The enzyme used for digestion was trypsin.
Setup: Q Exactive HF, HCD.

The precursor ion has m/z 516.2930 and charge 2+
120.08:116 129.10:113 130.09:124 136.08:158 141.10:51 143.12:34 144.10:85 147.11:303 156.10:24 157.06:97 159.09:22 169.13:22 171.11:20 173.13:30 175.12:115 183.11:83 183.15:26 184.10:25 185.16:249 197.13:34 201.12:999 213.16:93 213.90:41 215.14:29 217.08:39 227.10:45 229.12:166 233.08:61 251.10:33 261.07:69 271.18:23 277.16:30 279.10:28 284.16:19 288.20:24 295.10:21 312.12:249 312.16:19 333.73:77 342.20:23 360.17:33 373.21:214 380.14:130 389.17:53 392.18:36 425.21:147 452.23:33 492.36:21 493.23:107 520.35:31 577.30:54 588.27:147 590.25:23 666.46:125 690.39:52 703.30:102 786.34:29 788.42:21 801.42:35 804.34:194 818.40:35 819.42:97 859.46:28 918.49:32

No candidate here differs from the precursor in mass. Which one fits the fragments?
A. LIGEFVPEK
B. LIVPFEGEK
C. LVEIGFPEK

C. Matches among the b and y ions: 3 for A, 2 for B and 8 for C.

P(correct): 0.99
Labelled peaks:
147.11  y1
185.16  a2
373.21  y3
130.09  y1-NH3
120.08  imm F
129.10  y1-H2O
819.42  y7
213.16  b2
577.30  y5
690.39  y6
801.42  y7-H2O
918.49  y8
342.20  b3